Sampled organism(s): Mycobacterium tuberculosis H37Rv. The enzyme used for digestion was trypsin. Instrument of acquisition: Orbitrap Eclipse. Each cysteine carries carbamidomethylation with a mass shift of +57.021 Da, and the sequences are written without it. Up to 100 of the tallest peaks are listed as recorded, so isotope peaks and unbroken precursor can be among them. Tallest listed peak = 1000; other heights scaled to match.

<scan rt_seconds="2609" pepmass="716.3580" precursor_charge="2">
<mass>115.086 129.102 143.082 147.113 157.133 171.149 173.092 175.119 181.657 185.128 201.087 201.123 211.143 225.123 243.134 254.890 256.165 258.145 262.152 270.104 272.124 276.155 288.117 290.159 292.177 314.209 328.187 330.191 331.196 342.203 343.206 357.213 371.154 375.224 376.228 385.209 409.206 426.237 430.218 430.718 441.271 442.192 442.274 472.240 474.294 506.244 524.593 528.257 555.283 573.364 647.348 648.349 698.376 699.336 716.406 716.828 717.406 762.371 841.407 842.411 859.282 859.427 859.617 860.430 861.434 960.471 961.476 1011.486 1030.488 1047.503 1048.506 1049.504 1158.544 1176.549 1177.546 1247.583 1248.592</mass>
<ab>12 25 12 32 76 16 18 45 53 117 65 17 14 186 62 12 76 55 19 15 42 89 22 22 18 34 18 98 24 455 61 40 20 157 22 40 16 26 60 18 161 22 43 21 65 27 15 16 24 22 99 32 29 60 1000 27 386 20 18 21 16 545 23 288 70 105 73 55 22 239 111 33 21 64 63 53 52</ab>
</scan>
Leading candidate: LAAESTPDTNGISR
Est. probability: 0.99
Mods: none
Chemical formula: C58H98N18O24
Calculated mass: 1430.7001 Da
Error: +0.9 ppm
Share of listed intensity explained: 44%
Cleavages seen: 9 of 13
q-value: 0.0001
Precursor neutral mass: 1430.701 Da
Residues the ladder does not order: L1-A2, T9-I12
Marked peaks:
ion	m/z
y(8)	859.427
y(8) isotope	860.430
y(10)	1047.503
b(2)	185.128
y(10) isotope	1048.506
y(9)	960.471
y(6)	647.348
b(3)	256.165
a(2)	157.133
y(9) isotope	961.476
y(8) 2nd isotope	861.434
AE internal	201.087
y(11)	1176.549
y(11) isotope	1177.546
y(8)++	430.218
GIS internal	258.145
y(12)	1247.583
y(12) isotope	1248.592
y(1)	175.119
AAE internal	272.124
a(4)	357.213
b(4)	385.209
y(10) 2nd isotope	1049.504
y(6) isotope	648.349
b(6)-H2O	555.283
y(10)-NH3	1030.488
AES internal	288.117
y(11)-H2O	1158.544
b(5)	472.240
y(7)	762.371
y(2)	262.152
AE-CO internal	173.092
y(8)++ isotope	430.718
y(8)-H2O	841.407
IS internal	201.123
AA internal	143.082
AA-CO internal	115.086